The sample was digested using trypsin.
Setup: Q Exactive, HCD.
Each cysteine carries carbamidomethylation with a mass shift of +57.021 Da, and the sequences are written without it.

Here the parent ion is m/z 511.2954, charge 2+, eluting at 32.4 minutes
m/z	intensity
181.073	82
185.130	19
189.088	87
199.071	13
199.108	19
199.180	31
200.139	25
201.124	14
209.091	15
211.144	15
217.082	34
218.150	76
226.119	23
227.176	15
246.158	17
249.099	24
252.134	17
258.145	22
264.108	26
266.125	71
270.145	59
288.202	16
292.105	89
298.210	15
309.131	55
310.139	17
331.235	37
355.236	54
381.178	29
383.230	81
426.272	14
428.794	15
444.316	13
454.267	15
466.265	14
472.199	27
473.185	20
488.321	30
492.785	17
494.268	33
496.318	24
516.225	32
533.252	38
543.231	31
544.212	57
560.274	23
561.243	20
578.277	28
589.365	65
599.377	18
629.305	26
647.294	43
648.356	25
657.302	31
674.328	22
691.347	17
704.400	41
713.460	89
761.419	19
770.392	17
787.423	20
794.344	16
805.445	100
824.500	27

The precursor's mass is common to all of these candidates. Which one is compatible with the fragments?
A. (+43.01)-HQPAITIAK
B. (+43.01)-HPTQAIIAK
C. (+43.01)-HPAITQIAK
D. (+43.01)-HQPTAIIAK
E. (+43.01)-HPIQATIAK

Option D: (+43.01)-HQPTAIIAK.

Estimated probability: 0.85
Ions assigned:
181.073 b1
200.139 y2-H2O
201.124 y2-NH3
218.150 y2
252.134 internal PTA-H2O
270.145 internal PTA
292.105 b2-NH3
309.131 b2
331.235 y3
383.230 internal PTAI
444.316 y4
496.318 internal PTAII
561.243 b5-NH3
578.277 b5
599.377 y6-NH3
674.328 b6-NH3
691.347 b6
713.460 y7
787.423 b7-NH3
824.500 y8-NH3